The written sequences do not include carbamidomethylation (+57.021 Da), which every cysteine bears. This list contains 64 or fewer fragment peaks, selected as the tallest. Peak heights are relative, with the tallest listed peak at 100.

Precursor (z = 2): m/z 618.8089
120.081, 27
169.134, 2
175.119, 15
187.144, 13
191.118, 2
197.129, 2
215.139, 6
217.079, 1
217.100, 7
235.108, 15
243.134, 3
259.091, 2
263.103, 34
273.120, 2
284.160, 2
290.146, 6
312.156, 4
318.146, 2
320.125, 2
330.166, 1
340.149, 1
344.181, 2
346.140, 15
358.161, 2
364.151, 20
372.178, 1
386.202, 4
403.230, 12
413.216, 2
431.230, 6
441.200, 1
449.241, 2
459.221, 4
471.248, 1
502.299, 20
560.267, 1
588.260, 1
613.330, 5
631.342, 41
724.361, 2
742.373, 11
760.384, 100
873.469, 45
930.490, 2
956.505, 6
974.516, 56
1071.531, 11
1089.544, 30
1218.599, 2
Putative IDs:
#1 FDTLEEVIDR | 99%
Molecular formula: C54H85N13O20
Theoretical neutral mass: 1235.6034 Da
Precursor mass error: -0.1 ppm
Explained intensity: 93%
Measured neutral mass: 1235.603 Da
Identified fragments: Imm-F 120.081 | y1 175.119 | internal TL-CO 187.144 | internal TL-H2O 197.129 | internal TL 215.139 | a2 235.108 | internal LE 243.134 | internal EE 259.091 | b2 263.103 | y2-NH3 273.120 | y2 290.146 | internal DTL-H2O 312.156 | internal DTL 330.166 | internal EEV-H2O 340.149 | internal TLE 344.181 | b3-H2O 346.140 | internal EEV 358.161 | b3 364.151 | internal LEE 372.178 | y3-NH3 386.202 | y3 403.230 | b4-H2O 459.221 | internal LEEV 471.248 | y4 502.299 | y5-H2O 613.330 | y5 631.342 | y6-H2O 742.373 | y6 760.384 | y7 873.469 | y8-H2O 956.505 | y8 974.516 | y9-H2O 1071.531 | y9 1089.544

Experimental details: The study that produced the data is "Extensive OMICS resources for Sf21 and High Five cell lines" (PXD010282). Species listed for the study: Spodoptera frugiperda and Trichoplusia ni. Sample details: strain: High Five; material: cells; extract: tryptic peptides, high pH reversed-phase prefractionated; method: MaxQuant Andromeda peak list, HCD FTMS. Digestion of the proteins employed trypsin. Note that fragments of known charge are reported as if singly charged.